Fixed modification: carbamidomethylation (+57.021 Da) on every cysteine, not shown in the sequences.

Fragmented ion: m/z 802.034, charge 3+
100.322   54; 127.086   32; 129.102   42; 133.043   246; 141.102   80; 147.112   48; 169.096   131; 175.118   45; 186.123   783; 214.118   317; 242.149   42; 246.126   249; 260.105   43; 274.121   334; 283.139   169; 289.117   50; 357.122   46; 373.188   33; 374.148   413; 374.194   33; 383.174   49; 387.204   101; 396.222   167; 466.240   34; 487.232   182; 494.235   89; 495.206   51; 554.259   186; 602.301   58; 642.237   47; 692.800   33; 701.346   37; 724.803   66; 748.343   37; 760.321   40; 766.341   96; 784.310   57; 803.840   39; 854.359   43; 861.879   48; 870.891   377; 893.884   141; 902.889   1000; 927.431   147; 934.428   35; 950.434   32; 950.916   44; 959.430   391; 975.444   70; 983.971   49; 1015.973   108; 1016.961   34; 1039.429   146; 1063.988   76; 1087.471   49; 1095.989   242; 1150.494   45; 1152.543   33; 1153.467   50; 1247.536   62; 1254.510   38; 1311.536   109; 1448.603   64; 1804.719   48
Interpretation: NVCIIPTSAHGTNPASAAM(ox)CGMK (confidence 0.98)
Mods: oxidation on M19 | Monoisotopic mass: 2403.0803 Da | Intensity explained: 83% | Backbone bonds with an ion: 16 of 22 | Source protein: Glycine cleavage system P protein (AXG93_1062s1130, A0A176W5Y8) | Protein's organism: Marchantia polymorpha | Precursor neutral mass: 2403.080 Da | Stretches of unproven order: N1-V2, P14-S16, C20-M22
Interpreted peaks: 129.102 is y1-H2O, 133.043 is Imm-C(cam), 141.102 is PA-CO internal, 147.112 is y1, 169.096 is PA internal, 186.123 is a2, 214.118 is b2, 246.126 is CI-CO internal, 260.105 is VC internal, 274.121 is CI internal, 283.139 is NPA internal, 357.122 is b3-NH3, 373.188 is VCI internal, 374.148 is b3, 387.204 is CII internal, 487.232 is b4, 494.235 is PTSAH internal, 495.206 is y4, 642.237 is y5, 724.803 is y14²⁺, 760.321 is y15²⁺, 784.310 is y7, 803.840 is y16²⁺, 854.359 is y17²⁺, 870.891 is y18-CH4SO²⁺, 893.884 is y18-H2O²⁺, 902.889 is y18²⁺, 927.431 is y19-CH4SO²⁺, 950.434 is y19-H2O²⁺, 950.916 is y19-NH3²⁺, 959.430 is y19²⁺, 983.971 is y20-CH4SO²⁺, 1015.973 is y20²⁺, 1039.429 is y10, 1063.988 is y21-CH4SO²⁺, 1087.471 is y21-NH3²⁺, 1095.989 is y21²⁺, 1153.467 is y11, 1254.510 is y12, 1311.536 is y13, 1448.603 is y14

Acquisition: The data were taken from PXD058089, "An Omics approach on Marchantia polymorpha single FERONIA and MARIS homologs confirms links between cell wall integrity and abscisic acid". In terms of species, the sample is from Marchantia polymorpha. Conditions of this sample: run type: fraction series; material: thallus with rhizoids; pooled conditions: Tak-1, Tak-2, Mpfer-1, Mpmri-1; extract: strong cation exchange fractionation; fraction: SCX fraction 6. Digested with trypsin. Fragment spectra were generated by HCD and measured on Q Exactive Plus.